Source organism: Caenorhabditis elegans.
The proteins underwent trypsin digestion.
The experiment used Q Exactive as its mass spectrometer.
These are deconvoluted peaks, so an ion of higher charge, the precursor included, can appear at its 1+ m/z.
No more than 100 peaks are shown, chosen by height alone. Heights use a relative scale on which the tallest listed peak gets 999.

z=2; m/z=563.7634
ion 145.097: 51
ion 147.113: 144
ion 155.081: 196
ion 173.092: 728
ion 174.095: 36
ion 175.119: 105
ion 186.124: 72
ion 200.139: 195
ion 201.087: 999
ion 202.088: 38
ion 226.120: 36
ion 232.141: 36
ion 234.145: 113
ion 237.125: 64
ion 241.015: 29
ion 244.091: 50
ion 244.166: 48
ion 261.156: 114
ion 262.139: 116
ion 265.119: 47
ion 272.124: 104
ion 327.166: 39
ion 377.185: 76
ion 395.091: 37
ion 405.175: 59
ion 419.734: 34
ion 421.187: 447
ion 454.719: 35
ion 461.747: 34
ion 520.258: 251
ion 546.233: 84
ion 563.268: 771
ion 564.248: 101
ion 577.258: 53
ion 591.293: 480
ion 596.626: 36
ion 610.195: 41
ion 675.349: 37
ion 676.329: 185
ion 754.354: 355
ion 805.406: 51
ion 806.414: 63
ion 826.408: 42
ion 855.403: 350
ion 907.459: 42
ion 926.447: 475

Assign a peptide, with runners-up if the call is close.
AEATYAVC[Carbamidomethyl]GGK - near certain, 99%

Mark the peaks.
y1 147.113
y3 261.156
y4 421.187
y5 520.258
y6 591.293
y7 754.354
y8 855.403
y9 926.447
b2 201.087
b3 272.124
y2-H2O 186.124
y9-H2O²⁺ 454.719
a2 173.092
internal TY-CO 237.125
internal TY 265.119
a2 M+1 174.095
b2 M+1 202.088

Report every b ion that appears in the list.
b2 and b3.